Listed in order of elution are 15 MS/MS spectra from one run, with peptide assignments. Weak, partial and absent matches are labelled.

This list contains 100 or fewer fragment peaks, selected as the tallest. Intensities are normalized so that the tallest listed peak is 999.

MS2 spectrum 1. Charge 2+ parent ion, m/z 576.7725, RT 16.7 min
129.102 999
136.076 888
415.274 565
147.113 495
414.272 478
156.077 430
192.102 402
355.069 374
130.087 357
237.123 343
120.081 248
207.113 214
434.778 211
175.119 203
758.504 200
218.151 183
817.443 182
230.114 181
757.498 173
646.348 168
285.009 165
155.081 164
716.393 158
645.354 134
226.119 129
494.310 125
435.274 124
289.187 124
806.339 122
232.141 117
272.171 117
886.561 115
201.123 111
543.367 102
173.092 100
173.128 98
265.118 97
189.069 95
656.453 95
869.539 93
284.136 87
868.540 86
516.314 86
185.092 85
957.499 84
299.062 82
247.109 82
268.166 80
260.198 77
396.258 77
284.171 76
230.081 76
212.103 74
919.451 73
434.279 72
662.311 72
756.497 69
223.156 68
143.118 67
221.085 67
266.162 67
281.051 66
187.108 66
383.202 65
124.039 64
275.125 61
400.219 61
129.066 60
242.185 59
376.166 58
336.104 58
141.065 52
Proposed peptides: {"MGM[+15.9949]TAENLAAK": "95%"}
Fragment annotation: y1-H2O at 129.102; y1-NH3 at 130.087; y1 at 147.113; b2 at 189.069; y2-NH3 at 201.123; y2 at 218.151; y3 at 289.187; b3 at 336.104; y8-H2O 2+ at 400.219; y5 at 516.314; y6 at 645.354; y7 at 716.393; y8 at 817.443; y10-CH4SO at 957.499

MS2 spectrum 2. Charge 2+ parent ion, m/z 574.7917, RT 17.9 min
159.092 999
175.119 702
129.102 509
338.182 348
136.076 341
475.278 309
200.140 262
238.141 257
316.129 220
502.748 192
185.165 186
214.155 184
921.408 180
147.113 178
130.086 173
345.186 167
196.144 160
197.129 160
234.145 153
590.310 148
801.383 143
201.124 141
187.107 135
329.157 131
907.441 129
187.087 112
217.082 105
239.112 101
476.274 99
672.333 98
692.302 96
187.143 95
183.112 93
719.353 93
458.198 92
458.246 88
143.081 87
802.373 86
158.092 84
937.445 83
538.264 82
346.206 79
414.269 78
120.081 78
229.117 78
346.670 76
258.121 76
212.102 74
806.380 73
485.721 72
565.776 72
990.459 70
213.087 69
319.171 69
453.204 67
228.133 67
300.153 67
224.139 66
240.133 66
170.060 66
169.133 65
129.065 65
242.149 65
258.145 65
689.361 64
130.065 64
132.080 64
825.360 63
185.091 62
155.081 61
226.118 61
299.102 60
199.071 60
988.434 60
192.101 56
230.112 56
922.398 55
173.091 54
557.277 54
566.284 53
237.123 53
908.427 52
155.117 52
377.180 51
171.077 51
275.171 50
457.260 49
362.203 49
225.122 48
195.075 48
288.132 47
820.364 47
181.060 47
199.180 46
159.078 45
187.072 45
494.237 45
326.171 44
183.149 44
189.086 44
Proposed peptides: {"QLTSEN[+0.9840]LQSK": "95%"}
Fragment annotation: y1-H2O at 129.102; y1-NH3 at 130.086; y1 at 147.113; a2 at 214.155; b2-H2O at 224.139; b2-NH3 at 225.122; y2 at 234.145; b2 at 242.149; b3-NH3 at 326.171; y3 at 362.203; y4 at 475.278; prec-NH3 2+ at 566.284; y5 at 590.310; y6 at 719.353; y7 at 806.380; y8 at 907.441

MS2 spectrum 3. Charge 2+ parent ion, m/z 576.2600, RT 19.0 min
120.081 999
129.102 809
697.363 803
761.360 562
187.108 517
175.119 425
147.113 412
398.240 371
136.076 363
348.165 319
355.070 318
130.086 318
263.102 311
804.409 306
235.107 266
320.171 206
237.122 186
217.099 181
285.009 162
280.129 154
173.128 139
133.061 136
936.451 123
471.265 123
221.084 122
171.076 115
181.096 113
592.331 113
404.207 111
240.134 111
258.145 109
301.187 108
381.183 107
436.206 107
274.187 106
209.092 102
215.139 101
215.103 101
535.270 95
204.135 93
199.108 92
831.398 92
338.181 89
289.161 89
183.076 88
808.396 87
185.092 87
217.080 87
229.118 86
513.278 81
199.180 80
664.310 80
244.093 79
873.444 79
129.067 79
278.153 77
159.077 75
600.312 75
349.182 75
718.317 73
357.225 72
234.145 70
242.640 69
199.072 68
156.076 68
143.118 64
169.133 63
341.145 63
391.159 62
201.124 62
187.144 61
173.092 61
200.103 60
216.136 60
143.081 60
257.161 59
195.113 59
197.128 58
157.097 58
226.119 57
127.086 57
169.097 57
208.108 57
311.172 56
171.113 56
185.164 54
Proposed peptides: {"FDQPENM[+15.9949]VR": "99%"}
Fragment annotation: immonium F at 120.081; y1 at 175.119; a2 at 235.107; y2-NH3 at 257.161; b2 at 263.102; y2 at 274.187; internal DQP at 341.145; y6-CH4SO 2+ at 349.182; y3-CH4SO at 357.225; y6 2+ at 381.183; b3 at 391.159; y7-H2O 2+ at 436.206; y4-CH4SO at 471.265; y4 at 535.270; y5-CH4SO at 600.312; y5 at 664.310; y6-CH4SO at 697.363; y6 at 761.360

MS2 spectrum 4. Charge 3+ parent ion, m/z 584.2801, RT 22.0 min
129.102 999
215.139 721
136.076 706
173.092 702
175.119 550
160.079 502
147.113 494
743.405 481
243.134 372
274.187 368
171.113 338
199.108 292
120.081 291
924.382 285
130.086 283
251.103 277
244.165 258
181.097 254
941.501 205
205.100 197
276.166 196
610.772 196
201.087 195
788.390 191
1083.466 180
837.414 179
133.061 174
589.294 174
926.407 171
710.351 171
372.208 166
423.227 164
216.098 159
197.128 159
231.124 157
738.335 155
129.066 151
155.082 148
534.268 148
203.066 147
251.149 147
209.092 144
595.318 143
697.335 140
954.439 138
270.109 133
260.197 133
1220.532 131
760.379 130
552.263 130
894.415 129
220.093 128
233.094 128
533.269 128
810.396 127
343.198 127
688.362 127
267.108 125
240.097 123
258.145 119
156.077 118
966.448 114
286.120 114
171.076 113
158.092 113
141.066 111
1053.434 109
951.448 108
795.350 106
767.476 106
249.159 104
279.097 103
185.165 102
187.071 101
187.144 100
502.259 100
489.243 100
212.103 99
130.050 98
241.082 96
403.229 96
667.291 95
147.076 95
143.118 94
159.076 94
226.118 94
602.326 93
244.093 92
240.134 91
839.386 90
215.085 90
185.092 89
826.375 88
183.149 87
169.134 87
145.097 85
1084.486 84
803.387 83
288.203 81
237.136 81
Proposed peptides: {"MTAVKHEQEYMEVR": "99%"}
Fragment annotation: immonium Y at 136.076; y1-NH3 at 158.092; y1 at 175.119; a2 at 205.100; b2-H2O at 215.085; b2 at 233.094; y2 at 274.187; b3-H2O at 286.120; y3 at 403.229; y4 at 534.268; y9 2+ at 610.772; y5 at 697.335; y13 2+ at 810.396; y6 at 826.375; y7 at 954.439; y8 at 1083.466; y9 at 1220.532

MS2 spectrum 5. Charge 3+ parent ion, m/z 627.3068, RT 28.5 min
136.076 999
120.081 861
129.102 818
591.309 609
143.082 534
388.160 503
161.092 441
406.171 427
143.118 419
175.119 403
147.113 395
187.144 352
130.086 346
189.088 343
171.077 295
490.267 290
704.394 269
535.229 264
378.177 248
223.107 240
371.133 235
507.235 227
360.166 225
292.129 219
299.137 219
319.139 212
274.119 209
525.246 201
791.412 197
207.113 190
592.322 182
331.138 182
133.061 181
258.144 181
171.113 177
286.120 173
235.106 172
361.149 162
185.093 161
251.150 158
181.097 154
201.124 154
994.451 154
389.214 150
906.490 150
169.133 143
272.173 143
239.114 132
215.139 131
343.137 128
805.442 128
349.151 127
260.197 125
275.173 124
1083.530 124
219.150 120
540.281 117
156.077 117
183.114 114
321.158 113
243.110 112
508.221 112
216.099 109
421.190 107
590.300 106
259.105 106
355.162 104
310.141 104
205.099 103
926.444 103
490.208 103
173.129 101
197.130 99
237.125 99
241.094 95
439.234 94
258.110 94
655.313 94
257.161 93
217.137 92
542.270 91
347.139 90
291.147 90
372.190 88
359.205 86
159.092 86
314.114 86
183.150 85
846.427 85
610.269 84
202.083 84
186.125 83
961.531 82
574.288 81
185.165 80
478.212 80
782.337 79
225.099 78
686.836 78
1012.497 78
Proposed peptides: {"STSTLHTN[+0.9840]MTTLTTNQK": "90%"}
Fragment annotation: y1-H2O at 129.102; y1-NH3 at 130.086; y1 at 147.113; a2 at 161.092; b2-H2O at 171.077; b2 at 189.088; y4-NH3 2+ at 237.125; y2-H2O at 257.161; b3-H2O at 258.110; y2-NH3 at 258.144; y2 at 275.173; y3-NH3 at 372.190; y3 at 389.214; internal STLH at 439.234; y4 at 490.267; y5-NH3 at 574.288; y5 at 591.309; y6 at 704.394; y7 at 805.442; y15 2+ at 846.427; y8 at 906.490

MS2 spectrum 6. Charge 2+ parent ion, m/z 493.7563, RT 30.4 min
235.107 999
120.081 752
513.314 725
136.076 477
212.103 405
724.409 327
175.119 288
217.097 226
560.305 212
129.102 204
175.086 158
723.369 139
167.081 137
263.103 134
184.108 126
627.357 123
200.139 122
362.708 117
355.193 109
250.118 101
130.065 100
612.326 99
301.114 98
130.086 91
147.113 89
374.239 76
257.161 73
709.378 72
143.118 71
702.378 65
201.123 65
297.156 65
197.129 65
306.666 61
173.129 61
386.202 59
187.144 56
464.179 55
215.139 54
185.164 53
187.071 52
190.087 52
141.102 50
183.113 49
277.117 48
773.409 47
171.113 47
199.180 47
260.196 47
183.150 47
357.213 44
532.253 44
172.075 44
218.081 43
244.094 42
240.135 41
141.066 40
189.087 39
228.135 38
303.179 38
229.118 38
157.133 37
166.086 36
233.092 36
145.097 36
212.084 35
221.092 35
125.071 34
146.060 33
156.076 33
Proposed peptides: {"FDPNPLQR": "95%"}
Fragment annotation: immonium F at 120.081; y1 at 175.119; internal PN-CO at 184.108; internal PN at 212.103; a2 at 235.107; y4 2+ at 257.161; b2 at 263.103; y2 at 303.179; y6 2+ at 362.708; y4 at 513.314; y5 at 627.357; y6 at 724.409

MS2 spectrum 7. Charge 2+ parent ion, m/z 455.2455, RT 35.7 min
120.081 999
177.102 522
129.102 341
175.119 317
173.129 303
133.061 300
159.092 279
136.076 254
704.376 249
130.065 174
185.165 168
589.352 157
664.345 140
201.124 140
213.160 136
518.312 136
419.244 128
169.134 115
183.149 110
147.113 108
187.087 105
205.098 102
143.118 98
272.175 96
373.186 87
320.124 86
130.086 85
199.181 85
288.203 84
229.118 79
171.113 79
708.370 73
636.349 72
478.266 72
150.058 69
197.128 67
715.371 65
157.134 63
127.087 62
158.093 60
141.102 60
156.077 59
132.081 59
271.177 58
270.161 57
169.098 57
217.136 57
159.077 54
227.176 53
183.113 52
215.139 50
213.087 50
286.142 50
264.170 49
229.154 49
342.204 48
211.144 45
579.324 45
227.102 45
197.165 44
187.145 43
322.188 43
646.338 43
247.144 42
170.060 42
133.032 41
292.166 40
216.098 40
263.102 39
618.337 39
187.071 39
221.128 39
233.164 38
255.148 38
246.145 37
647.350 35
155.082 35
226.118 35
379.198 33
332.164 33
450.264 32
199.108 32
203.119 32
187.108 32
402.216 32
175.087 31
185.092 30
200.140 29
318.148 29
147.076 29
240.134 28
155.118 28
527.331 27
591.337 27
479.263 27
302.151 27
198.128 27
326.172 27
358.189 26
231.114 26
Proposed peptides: {"KYSVWIGG": "55%"}
Fragment annotation: y2 at 133.061; immonium Y at 136.076; immonium W at 159.092; y3 at 246.145; a2 at 264.170; b2 at 292.166; b3 at 379.198; b4 at 478.266; a5 at 636.349; b5-H2O at 646.338; b5 at 664.345

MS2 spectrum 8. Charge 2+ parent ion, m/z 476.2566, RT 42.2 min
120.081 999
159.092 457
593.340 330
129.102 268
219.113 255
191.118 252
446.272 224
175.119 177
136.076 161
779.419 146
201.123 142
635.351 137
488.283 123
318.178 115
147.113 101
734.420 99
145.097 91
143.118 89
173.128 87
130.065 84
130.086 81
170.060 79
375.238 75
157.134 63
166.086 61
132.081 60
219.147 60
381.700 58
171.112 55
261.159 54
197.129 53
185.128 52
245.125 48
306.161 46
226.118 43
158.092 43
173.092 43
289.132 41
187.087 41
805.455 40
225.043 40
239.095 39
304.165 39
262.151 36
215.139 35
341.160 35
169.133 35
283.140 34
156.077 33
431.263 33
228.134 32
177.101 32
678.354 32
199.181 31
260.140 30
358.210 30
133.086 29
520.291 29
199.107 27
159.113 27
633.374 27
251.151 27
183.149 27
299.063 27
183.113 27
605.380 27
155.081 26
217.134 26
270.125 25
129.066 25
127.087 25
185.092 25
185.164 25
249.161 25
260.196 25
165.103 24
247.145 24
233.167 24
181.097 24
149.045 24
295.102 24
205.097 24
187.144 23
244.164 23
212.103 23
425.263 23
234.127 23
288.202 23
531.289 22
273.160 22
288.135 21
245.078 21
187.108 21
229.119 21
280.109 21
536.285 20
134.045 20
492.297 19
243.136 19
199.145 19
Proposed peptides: {"ATWFALSR": "99%"}
Fragment annotation: immonium F at 120.081; a2 at 145.097; b2-H2O at 155.081; internal AL-CO at 157.134; y1-NH3 at 158.092; immonium W at 159.092; b2 at 173.092; internal LS-CO at 173.128; y1 at 175.119; internal LS-H2O at 183.113; internal AL at 185.128; internal FA-CO at 191.118; internal LS at 201.123; internal FA at 219.113; y2-NH3 at 245.125; internal TW-CO at 260.140; y2 at 262.151; internal TW-H2O at 270.125; internal TW at 288.135; b3-H2O at 341.160; y3-NH3 at 358.210; y3 at 375.238; y6-NH3 2+ at 381.700; y4 at 446.272; y5 at 593.340; y6 at 779.419

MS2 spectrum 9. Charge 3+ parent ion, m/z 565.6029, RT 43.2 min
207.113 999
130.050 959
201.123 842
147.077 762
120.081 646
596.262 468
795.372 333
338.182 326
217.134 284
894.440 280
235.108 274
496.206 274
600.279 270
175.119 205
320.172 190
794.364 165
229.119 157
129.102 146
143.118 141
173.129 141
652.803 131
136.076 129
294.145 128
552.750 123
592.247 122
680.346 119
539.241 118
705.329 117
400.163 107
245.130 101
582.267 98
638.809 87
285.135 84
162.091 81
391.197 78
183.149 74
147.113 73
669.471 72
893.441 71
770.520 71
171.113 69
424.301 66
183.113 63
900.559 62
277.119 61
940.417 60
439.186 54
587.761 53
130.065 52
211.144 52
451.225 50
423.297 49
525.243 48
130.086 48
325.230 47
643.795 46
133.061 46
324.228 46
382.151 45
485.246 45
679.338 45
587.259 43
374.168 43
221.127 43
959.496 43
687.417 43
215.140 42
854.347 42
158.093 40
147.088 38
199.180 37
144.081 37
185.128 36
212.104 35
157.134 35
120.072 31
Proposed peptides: {"SLHFDPQDHNLPFQ": "99%"}
Fragment annotation: immonium F at 120.081; y1-NH3 at 130.050; y1 at 147.077; a2 at 173.129; b2-H2O at 183.113; internal LP-CO at 183.149; b2 at 201.123; internal LP at 211.144; internal PF-CO at 217.134; internal PF at 245.130; y2-NH3 at 277.119; internal HF at 285.135; y2 at 294.145; b3-H2O at 320.172; b3 at 338.182; y3-NH3 at 374.168; y3 at 391.197; internal HFD at 400.163; b4 at 485.246; b9 2+ at 539.241; b5-H2O at 582.267; b10-H2O 2+ at 587.259; b10-H2O 2+ 13C at 587.761; internal PQDHN at 592.247; b10 2+ at 596.262; b5 at 600.279; b11-H2O 2+ at 643.795; b11 2+ at 652.803; internal PQDHNL at 705.329; y13-H2O 2+ at 795.372; b8 at 940.417

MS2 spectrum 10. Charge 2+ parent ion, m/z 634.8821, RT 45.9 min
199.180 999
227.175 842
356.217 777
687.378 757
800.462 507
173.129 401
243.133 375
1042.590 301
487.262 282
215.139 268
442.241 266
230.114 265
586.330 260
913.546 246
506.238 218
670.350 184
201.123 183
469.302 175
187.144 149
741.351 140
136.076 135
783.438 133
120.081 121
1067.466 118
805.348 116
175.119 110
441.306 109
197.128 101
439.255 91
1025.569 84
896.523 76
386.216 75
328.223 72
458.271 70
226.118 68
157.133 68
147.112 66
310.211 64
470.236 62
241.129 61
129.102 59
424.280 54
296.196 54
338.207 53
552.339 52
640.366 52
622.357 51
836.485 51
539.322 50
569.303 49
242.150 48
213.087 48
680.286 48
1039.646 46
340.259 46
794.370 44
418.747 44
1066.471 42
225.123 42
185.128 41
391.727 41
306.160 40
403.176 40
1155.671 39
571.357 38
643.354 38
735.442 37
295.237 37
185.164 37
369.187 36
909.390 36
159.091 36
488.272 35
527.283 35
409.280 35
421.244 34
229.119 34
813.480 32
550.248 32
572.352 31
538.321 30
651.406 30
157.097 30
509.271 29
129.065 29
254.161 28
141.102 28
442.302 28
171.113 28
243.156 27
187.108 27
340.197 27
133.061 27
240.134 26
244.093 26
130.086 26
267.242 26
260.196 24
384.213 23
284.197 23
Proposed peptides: {"ILELLTVTRPN": "99%"}
Fragment annotation: y1 at 133.061; internal TV-CO at 173.129; internal LT-CO at 187.144; internal LT-H2O at 197.128; a2 at 199.180; internal TV at 201.123; y2-NH3 at 213.087; internal LT at 215.139; internal LE-H2O at 225.123; b2 at 227.175; y2 at 230.114; internal LE at 243.133; internal RP at 254.161; a3 at 328.223; b3-H2O at 338.207; b3 at 356.217; y3-NH3 at 369.187; y3 at 386.216; y7-H2O 2+ at 391.727; a4 at 441.306; internal TVTR at 458.271; b4 at 469.302; y4-NH3 at 470.236; y4 at 487.262; y5-NH3 at 569.303; y5 at 586.330; y6-NH3 at 670.350; y6 at 687.378; y7-NH3 at 783.438; y7 at 800.462; y8-NH3 at 896.523; y8 at 913.546; y9-NH3 at 1025.569; b9 at 1039.646; y9 at 1042.590; y10 at 1155.671

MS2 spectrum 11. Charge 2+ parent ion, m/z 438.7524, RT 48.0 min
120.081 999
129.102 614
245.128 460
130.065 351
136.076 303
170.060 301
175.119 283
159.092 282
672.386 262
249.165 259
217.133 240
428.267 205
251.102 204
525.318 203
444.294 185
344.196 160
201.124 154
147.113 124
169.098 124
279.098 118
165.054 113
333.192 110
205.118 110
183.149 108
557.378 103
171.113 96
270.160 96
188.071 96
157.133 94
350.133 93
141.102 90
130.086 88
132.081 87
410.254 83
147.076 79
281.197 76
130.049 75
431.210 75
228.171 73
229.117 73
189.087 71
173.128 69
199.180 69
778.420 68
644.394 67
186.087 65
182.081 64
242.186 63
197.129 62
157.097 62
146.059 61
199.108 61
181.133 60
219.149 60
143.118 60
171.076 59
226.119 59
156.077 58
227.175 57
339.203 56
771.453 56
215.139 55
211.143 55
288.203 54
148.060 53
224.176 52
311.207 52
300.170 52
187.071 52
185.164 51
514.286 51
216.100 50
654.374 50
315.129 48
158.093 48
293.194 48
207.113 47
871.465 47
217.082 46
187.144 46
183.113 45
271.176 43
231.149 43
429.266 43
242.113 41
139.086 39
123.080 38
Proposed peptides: {"KLWPFVS": "50%"}
Fragment annotation: immonium F at 120.081; immonium W at 159.092; y2 at 205.118; b2-H2O at 224.176; b2 at 242.186; internal PFV at 344.196; b3-H2O at 410.254; b3 at 428.267; internal WPF at 431.210; b4 at 525.318; a5 at 644.394; b5-H2O at 654.374; b5 at 672.386; b6 at 771.453

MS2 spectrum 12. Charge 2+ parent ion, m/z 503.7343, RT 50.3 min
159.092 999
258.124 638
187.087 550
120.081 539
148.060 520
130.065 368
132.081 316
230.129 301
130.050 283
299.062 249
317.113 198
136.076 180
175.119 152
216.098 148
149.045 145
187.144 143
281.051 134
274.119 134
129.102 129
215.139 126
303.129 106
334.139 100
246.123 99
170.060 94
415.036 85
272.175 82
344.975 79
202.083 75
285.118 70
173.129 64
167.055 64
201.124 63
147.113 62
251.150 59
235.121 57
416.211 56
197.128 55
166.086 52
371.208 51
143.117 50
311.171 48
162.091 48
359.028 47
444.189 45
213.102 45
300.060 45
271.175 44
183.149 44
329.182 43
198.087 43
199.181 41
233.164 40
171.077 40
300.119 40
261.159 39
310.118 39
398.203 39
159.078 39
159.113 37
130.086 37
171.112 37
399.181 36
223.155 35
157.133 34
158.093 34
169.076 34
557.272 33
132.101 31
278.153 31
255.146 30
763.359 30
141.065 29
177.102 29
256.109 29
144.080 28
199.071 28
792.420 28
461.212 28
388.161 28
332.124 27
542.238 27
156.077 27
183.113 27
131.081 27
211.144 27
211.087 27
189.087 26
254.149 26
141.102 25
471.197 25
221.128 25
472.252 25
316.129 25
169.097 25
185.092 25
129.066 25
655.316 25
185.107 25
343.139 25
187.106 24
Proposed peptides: {"AWITNSWE": "95%"}
Fragment annotation: y1-H2O at 130.050; y1 at 148.060; immonium W at 159.092; a2 at 230.129; b2 at 258.124; internal TNS-H2O at 285.118; internal TNS at 303.129; internal ITN-H2O at 311.171; y2-H2O at 316.129; internal ITN at 329.182; y2 at 334.139; b3 at 371.208; internal NSW at 388.161; internal ITNS at 416.211; b4 at 472.252; b6-H2O at 655.316

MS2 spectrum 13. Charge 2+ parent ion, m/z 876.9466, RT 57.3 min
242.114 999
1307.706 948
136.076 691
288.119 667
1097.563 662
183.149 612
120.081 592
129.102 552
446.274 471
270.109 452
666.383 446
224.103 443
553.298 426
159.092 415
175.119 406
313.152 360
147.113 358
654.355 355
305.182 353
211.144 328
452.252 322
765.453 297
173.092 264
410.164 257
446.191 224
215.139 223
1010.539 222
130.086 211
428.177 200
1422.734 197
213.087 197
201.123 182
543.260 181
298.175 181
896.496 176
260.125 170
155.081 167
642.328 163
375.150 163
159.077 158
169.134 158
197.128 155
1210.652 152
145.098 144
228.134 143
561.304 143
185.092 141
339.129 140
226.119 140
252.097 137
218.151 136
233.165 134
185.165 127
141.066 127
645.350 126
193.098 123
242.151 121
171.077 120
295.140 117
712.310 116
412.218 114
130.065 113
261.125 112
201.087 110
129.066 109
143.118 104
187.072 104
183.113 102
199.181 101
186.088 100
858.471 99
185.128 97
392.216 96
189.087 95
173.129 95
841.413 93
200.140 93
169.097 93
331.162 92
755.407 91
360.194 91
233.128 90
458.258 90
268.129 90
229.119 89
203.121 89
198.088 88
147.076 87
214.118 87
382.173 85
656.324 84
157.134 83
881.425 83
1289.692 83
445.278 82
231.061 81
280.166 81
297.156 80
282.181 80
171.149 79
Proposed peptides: {"ASTADPLSNMVLTFSAK": "99%"}
Fragment annotation: immonium F at 120.081; y1-H2O at 129.102; y1-NH3 at 130.086; b2-H2O at 141.066; internal TA-CO at 145.098; y1 at 147.113; internal TA-H2O at 155.081; b2 at 159.077; internal ST-H2O at 171.077; internal TA at 173.092; internal PL-CO at 183.149; internal DP-CO at 185.092; internal AD at 187.072; internal ST at 189.087; internal LT-H2O at 197.128; y2-H2O at 200.140; y2-NH3 at 201.123; internal PL at 211.144; internal DP at 213.087; internal LT at 215.139; y2 at 218.151; b3-H2O at 242.114; b3 at 260.125; internal TAD-H2O at 270.109; internal PLS-H2O at 280.166; internal TAD at 288.119; internal PLS at 298.175; y3 at 305.182; b4-H2O at 313.152; b4 at 331.162; internal STAD at 375.150; internal PLSN at 412.218; b5-H2O at 428.177; b5 at 446.191; y4 at 452.252; internal PLSNM at 543.260; y5 at 553.298; internal PLSNMV at 642.328; y12-H2O 2+ at 645.350; y12 2+ at 654.355; b7 at 656.324; y6 at 666.383; y7 at 765.453; y8 at 896.496; y9 at 1010.539; y10 at 1097.563; y11 at 1210.652; y12-H2O at 1289.692; y12 at 1307.706; y13 at 1422.734

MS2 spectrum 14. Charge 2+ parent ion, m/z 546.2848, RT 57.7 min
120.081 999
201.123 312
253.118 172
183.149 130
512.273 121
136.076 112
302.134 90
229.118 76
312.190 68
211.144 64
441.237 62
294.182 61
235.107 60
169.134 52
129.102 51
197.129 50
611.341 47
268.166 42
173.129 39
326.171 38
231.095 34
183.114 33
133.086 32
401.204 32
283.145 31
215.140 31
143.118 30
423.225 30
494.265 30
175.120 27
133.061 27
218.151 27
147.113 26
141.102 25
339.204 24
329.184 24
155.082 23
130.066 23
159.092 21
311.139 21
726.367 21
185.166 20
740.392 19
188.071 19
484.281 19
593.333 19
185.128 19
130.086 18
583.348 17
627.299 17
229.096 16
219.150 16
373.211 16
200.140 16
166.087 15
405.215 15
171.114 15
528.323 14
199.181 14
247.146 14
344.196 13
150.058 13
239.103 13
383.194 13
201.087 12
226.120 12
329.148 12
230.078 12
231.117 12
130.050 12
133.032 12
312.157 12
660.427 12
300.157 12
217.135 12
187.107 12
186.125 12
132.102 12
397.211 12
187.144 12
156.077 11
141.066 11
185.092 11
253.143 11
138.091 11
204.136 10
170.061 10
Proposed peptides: {"DLPITEAVFS": "50%"}
Fragment annotation: immonium F at 120.081; internal AV-CO at 143.118; internal AV at 171.114; internal LP-CO at 183.149; internal IT-CO at 187.144; internal IT-H2O at 197.129; internal EA at 201.087; a2 at 201.123; internal LP at 211.144; internal IT at 215.140; internal VF-CO at 219.150; b2 at 229.118; y2-H2O at 235.107; internal VF at 247.146; y2 at 253.118; internal PIT-H2O at 294.182; internal EAV at 300.157; internal TEA at 302.134; internal PIT at 312.190; b3 at 326.171; internal TEAV at 401.204; y4-H2O at 405.215; y4 at 423.225; internal PITE at 441.237; internal PITEA at 512.273; internal PITEAV at 611.341

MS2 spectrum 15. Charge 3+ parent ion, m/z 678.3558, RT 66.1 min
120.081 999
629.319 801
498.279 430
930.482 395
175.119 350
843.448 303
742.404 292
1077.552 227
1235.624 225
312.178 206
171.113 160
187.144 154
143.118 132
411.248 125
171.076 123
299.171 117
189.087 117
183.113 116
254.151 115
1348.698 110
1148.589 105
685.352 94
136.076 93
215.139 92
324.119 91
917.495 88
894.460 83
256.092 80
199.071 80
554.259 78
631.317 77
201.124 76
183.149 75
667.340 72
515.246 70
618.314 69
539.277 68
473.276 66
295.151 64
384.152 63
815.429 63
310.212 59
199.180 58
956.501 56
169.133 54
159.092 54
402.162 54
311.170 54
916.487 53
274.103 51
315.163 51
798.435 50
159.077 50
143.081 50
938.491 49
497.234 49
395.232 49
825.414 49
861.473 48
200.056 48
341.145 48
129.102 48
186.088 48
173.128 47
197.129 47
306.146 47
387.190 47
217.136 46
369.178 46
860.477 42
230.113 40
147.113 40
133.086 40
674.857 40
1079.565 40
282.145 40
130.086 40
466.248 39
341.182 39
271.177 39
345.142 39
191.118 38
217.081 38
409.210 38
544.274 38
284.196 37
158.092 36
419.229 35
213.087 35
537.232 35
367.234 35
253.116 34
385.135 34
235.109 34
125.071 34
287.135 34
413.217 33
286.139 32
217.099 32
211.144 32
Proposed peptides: {"LGN[+0.9840]TQGIISAFSTIMSVHR": "99%"}
Fragment annotation: immonium F at 120.081; a2 at 143.118; y1-NH3 at 158.092; internal SA at 159.077; internal ST-H2O at 171.076; b2 at 171.113; internal IS-CO at 173.128; y1 at 175.119; internal IS-H2O at 183.113; internal QG at 186.088; internal TI-CO at 187.144; internal ST at 189.087; internal TI-H2O at 197.129; internal N[+0.9840]T-H2O at 199.071; internal IS at 201.124; internal TI at 215.139; internal N[+0.9840]T at 217.081; internal FS-H2O at 217.099; internal TQ at 230.113; internal FS at 235.109; internal GN[+0.9840]T-H2O at 256.092; internal GN[+0.9840]T at 274.103; internal GII at 284.196; b3 at 286.139; internal TQG at 287.135; y2-NH3 at 295.151; internal QGI at 299.171; internal SAF at 306.146; y2 at 312.178; y5 2+ at 315.163; internal N[+0.9840]TQ at 345.142; b4-H2O at 369.178; b4 at 387.190; internal GN[+0.9840]TQ at 402.162; y3 at 411.248; internal ISAF at 419.229; b5-H2O at 497.234; y4 at 498.279; b5 at 515.246; y9 2+ at 539.277; b6-H2O at 554.259; y11 2+ at 618.314; y5 at 629.319; b7-H2O at 667.340; y12 2+ at 674.857; b7 at 685.352; y6 at 742.404; b8 at 798.435; y15-NH3 2+ at 815.429; y7 at 843.448; y8 at 930.482; b10-H2O at 938.491; b10 at 956.501; y9 at 1077.552; y10 at 1148.589; y11 at 1235.624; y12 at 1348.698

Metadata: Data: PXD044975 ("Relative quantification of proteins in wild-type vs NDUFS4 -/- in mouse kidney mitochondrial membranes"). The sample was sourced from Mus musculus. The sample: material: kidney mitochondrial membranes; genotype: wild type; health: healthy; time: age 4-5 weeks. Cleavage enzyme: trypsin. Mass spectrometer Q Exactive HF, fragmentation HCD.